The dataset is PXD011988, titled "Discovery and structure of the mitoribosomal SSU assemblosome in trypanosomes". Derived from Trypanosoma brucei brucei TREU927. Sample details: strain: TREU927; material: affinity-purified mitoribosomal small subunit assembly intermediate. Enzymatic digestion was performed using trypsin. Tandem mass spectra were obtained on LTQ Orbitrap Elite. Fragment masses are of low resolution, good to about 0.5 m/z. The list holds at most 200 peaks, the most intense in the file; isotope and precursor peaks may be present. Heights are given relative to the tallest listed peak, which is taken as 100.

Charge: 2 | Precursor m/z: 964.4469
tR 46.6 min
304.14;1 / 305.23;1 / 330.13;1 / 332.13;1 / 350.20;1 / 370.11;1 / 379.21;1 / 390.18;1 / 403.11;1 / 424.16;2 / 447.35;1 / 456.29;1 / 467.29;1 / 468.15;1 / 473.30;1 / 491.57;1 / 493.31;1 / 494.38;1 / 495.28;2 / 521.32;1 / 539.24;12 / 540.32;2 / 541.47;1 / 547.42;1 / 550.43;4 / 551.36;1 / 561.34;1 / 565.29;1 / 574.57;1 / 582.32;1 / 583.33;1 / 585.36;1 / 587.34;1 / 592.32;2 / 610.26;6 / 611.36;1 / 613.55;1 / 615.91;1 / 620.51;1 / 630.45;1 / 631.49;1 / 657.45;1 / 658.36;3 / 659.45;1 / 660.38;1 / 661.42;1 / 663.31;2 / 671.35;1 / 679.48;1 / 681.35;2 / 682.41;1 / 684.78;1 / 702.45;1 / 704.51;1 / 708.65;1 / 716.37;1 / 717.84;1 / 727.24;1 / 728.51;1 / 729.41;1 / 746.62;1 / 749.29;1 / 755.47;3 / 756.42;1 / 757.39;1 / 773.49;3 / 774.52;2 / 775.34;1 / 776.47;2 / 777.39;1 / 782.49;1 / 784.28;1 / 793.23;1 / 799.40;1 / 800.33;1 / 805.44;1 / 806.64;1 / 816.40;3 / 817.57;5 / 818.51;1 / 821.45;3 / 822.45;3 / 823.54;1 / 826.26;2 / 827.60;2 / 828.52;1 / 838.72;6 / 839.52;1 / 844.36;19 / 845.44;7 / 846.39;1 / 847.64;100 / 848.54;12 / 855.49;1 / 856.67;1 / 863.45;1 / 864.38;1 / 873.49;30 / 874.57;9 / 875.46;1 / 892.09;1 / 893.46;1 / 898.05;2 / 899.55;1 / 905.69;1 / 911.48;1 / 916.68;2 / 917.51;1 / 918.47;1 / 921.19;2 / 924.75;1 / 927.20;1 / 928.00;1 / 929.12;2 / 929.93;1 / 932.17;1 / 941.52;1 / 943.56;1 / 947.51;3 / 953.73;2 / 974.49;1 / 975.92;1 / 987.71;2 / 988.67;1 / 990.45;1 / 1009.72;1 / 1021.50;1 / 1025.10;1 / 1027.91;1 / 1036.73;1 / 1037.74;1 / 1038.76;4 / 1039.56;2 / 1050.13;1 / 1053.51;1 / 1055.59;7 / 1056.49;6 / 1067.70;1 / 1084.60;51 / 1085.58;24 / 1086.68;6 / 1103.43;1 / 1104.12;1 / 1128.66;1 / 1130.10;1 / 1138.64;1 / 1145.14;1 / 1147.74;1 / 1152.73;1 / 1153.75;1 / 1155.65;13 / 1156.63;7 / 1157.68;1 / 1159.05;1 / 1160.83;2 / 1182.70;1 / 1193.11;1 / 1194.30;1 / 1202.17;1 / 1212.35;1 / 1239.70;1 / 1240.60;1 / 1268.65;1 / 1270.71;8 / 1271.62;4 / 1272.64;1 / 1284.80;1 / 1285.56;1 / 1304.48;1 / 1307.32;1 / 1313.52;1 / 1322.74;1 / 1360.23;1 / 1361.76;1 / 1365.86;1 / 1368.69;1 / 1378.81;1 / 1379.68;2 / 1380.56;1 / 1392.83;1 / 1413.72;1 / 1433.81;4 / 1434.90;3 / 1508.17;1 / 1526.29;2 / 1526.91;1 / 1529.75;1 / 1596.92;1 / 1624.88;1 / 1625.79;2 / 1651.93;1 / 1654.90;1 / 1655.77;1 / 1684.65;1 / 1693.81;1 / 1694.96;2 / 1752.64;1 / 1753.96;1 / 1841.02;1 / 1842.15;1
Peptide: AYPYYDAPNPPEFVER (very high, 99%)
Chemical formula: C91H122N20O27 | Monoisotopic mass: 1926.8788 Da | Mass error: +0.2 ppm | Matched intensity: 63% | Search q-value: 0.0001 | Source protein: Uncharacterized protein (Tb08.5H5.370, Q57UK0) | Protein positions: 208-223 | Protein's organism: Trypanosoma brucei | Neutral mass: 1926.879 Da
Labelled peaks: 550.43 [y4] | 776.47 [y6] | 873.49 [y7] | 987.71 [y8] | 1084.60 [y9] | 1155.65 [y10] | 1270.71 [y11] | 1433.81 [y12] | 847.64 [y14^2] | 929.12 [y15^2] | 495.28 [b4] | 658.36 [b5] | 773.49 [b6] | 844.36 [b7] | 1055.59 [b9] | 755.47 [b6-H2O] | 816.40 [a7] | 551.36 [y4 M+1] | 659.45 [b5 M+1] | 756.42 [b6-H2O M+1] | 774.52 [b6 M+1] | 777.39 [y6 M+1] | 845.44 [b7 M+1] | 874.57 [y7 M+1] | 988.67 [y8 M+1] | 1056.49 [b9 M+1] | 1085.58 [y9 M+1] | 1156.63 [y10 M+1] | 1271.62 [y11 M+1] | 1434.90 [y12 M+1]